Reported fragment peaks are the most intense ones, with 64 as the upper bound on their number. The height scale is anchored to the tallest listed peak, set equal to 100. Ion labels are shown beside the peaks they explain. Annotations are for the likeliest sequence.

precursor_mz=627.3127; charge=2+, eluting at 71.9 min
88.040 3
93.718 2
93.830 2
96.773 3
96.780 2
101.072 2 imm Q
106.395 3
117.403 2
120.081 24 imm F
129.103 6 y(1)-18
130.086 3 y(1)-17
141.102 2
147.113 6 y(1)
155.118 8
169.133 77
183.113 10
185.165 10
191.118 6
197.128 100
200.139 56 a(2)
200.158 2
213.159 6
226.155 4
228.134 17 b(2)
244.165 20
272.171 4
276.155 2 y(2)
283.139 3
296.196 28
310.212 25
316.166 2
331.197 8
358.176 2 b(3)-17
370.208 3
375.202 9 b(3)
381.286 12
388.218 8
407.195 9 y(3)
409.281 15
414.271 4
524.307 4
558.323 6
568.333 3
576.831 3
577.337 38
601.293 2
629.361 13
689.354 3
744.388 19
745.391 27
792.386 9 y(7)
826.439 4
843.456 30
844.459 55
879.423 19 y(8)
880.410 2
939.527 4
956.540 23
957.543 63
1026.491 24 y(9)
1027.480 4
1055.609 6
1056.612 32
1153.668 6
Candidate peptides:
1. NLFSSQGIMEK (99%)
Modified residues: none; Elemental formula: C54H88N14O18S; Bond coverage: 6 of 10; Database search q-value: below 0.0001; Source protein: Small ribosomal subunit protein bS16 (rpsP, P21474); Protein positions: 72-82
Likely also present: VPVIVDAGIGSPK [z=2] - b(2) 197.128, y(2) 244.165, b(3) 296.196, y(3) 331.197, y(4) 388.218, b(4) 409.281, y(6) 558.323, y(7) 629.361, y(8) 744.388, y(9) 843.456, y(10) 956.540, y(11) 1055.609

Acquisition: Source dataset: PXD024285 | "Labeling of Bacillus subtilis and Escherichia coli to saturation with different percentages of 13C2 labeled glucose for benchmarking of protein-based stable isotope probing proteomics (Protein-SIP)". Organisms in this study: Escherichia coli and Bacillus subtilis subsp. subtilis 6051-HGW. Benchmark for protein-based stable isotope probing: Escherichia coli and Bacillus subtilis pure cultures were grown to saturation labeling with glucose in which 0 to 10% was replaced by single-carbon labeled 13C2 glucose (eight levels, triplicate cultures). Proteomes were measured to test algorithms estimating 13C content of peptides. Recorded for this sample: strain: ATCC 6051; material: cells; medium: Bacillus minimal medium with glucose; treatment: glucose-2-13C labeling; dose: 0% 13C2 glucose (natural abundance). enzyme=trypsin. Instrument: Q Exactive Plus, HCD.